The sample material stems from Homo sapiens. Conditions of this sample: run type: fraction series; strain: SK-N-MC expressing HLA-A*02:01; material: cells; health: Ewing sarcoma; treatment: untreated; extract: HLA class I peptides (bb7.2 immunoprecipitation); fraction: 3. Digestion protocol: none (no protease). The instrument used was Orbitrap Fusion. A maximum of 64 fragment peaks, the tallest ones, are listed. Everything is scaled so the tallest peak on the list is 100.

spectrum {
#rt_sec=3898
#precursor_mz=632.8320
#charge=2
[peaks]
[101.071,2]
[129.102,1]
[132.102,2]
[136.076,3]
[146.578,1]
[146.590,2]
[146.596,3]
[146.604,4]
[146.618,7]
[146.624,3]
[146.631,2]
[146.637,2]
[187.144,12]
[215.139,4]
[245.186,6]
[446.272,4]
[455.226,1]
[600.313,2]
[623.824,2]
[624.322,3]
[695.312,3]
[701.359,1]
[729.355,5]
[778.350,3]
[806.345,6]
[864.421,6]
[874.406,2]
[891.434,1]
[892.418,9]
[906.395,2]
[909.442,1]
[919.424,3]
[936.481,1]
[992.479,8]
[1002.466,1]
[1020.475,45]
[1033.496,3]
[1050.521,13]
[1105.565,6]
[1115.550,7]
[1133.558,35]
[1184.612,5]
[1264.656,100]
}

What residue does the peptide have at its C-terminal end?
Leucine or isoleucine [L/I].

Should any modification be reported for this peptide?
None to report.

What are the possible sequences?
- TLNDREYQLL (99%)

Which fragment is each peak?
1264.656: p
1020.475: b8
1133.558: b9
1050.521: y8
187.144: a2
892.418: b7
992.479: a8
1115.550: b9-H2O
1105.565: a9
245.186: y2
864.421: a7
729.355: b6
215.139: b2
624.322: p-NH3^2
1033.496: y8-NH3
136.076: Imm-Y
600.313: b5
132.102: y1
874.406: b7-H2O
101.071: Imm-Q
623.824: p-H2O^2
701.359: a6
1002.466: b8-H2O
936.481: y7

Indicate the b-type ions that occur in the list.
b2, b5, b6, b7, b8 and b9.

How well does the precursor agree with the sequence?
Theoretical m/z = 632.8302, thus error = +2.8 ppm.